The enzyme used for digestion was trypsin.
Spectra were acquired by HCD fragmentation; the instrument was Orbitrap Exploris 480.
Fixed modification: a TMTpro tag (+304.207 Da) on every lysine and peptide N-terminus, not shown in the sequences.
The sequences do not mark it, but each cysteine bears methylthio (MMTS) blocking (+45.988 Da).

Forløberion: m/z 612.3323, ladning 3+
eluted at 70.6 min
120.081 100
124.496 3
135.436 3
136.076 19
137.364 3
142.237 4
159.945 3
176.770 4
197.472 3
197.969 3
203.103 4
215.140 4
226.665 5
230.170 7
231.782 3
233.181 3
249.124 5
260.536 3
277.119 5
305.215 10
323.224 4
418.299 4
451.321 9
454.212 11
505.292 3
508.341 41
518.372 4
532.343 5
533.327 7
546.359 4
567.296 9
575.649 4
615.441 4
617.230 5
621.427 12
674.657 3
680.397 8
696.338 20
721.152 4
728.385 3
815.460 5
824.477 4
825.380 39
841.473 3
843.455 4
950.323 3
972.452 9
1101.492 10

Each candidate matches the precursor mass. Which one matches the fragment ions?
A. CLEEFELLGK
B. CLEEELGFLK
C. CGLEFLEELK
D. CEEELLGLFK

It is A, CLEEFELLGK.

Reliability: confident, 99%
Peak labels:
120.081	immonium F
249.124	internal EF-CO
277.119	internal EF
305.215	cleaved tag
451.321	y1
454.212	b1
508.341	y2
567.296	b2
621.427	y3
696.338	b3
825.380	b4
972.452	b5
1101.492	b6